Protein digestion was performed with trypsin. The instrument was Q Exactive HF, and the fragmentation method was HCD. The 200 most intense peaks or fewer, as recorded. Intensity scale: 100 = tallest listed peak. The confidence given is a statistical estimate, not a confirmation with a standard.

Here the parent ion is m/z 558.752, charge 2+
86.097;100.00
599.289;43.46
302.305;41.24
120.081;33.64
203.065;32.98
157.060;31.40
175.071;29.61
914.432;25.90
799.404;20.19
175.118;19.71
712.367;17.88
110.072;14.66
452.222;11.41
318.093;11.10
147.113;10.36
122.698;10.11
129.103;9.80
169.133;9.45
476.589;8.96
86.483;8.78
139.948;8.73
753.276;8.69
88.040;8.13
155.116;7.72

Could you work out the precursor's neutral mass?
1115.489 Da. Working: subtract the proton mass 1.00728 from the m/z, then multiply by 2.

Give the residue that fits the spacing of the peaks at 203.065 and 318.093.
The gap equals 115.028 and corresponds to aspartate (D), which has a residue mass of 115.027.

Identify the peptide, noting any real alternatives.
SDDSLFNYR [firm]

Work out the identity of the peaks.
y1 at 175.118, y3 at 452.222, y4 at 599.289, y5 at 712.367, y6 at 799.404, y7 at 914.432, b2 at 203.065, b3 at 318.093, a2 at 175.071, immonium L/I at 86.097, immonium D at 88.040, immonium F at 120.081

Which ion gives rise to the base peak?
m/z 86.097 is labelled immonium L/I, which refers to the immonium ion of leucine or isoleucine.

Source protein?
Coth-domain-containing protein (G6F51_006345, A0A9P6YB69, Rhizopus oryzae), residues 204 to 212.

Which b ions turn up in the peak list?
b2 and b3.

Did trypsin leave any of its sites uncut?
No missed cleavages.